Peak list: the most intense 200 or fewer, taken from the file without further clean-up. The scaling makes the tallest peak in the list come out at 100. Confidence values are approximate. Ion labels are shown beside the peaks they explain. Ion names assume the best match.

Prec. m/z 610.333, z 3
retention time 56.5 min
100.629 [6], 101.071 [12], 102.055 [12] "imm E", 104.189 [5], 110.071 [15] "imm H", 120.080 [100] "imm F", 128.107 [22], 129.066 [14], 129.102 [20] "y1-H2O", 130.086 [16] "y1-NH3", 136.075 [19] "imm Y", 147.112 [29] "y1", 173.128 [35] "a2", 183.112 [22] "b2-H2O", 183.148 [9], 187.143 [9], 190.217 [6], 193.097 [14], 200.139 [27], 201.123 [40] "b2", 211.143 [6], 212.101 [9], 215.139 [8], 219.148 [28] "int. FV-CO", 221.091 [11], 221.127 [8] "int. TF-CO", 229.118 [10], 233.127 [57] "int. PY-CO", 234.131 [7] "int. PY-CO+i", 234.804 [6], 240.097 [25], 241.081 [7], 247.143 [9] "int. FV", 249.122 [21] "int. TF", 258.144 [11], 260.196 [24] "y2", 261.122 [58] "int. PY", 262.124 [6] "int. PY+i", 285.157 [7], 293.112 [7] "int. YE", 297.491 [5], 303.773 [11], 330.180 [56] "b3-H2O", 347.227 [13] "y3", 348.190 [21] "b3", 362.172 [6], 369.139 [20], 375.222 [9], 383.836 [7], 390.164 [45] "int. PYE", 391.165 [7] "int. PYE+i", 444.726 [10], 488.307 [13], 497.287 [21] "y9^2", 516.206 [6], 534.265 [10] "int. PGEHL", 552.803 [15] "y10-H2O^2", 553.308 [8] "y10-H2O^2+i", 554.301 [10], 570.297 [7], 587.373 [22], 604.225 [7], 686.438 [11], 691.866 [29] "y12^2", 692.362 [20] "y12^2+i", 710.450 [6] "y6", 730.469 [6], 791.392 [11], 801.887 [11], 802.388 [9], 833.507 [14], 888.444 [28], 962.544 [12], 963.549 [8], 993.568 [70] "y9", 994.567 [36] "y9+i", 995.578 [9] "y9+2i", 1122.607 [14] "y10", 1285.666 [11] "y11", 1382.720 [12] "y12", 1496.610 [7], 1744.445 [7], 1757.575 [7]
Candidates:
#1 VTFVPYEPGEHLISIK (confident)
Formula: C87H133N19O24 | Calculated mass: 1827.9771 Da | Backbone bonds with an ion: 10 of 15 | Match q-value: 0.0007 | Source protein: Filamin-A-like (LOC116305872, A0A6P8IWE9) | Protein positions: 1765-1780 | Residues the ladder does not order: V1-T2, P8-E10, H11-I13

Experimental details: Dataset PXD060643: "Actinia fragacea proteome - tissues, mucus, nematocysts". The sample material stems from Actinia fragacea. Sample details: extract: SDT buffer protein extract, trypsin digest. The proteins underwent trypsin digestion. Spectra from Q Exactive HF.